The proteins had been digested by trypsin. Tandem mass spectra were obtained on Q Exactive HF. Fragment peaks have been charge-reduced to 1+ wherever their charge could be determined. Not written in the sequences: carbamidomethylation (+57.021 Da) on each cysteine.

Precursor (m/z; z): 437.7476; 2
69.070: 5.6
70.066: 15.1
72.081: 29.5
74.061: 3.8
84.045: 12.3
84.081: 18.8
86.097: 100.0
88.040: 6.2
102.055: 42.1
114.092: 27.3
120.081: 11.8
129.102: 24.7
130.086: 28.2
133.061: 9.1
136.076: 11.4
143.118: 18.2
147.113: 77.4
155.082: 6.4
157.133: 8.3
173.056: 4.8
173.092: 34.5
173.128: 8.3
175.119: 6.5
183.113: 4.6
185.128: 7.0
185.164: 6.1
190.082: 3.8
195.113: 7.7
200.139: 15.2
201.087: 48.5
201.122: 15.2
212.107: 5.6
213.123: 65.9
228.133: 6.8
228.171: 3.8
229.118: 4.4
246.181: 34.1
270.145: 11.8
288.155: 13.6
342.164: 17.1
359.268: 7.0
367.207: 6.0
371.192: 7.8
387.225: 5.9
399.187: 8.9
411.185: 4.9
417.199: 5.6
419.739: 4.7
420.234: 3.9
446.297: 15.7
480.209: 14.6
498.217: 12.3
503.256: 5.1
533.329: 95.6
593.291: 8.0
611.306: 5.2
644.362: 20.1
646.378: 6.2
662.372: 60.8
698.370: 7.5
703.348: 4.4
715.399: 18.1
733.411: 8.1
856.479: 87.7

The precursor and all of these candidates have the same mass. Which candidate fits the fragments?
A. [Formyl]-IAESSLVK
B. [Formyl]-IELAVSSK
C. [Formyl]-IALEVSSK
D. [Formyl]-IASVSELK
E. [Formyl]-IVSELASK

(A)
Number of matched b and y ions: 10 for A, 3 for B, 5 for C, 5 for D and 3 for E.

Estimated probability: 0.85
Peak assignments: 72.081 immonium V, 84.045 immonium E-H2O, 84.081 immonium K-NH3, 86.097 immonium L/I, 102.055 immonium E, 114.092 a1, 129.102 y1-H2O, 130.086 y1-NH3, 147.113 y1, 173.092 int. AE-CO, 173.128 int. SL-CO, 183.113 int. SL-H2O, 185.128 a2, 195.113 b2-H2O, 201.087 int. AE, 201.122 int. SL, 213.123 b2, 228.171 y2-H2O, 246.181 y2, 270.145 int. SSL-H2O, 288.155 int. SSL, 342.164 b3, 359.268 y3, 367.207 y7²⁺, 387.225 int. SSLV, 411.185 b4-H2O, 417.199 int. ESSL, 446.297 y4, 498.217 b5-H2O, 533.329 y5, 611.306 b6-H2O, 644.362 y6-H2O, 662.372 y6, 715.399 y7-H2O, 733.411 y7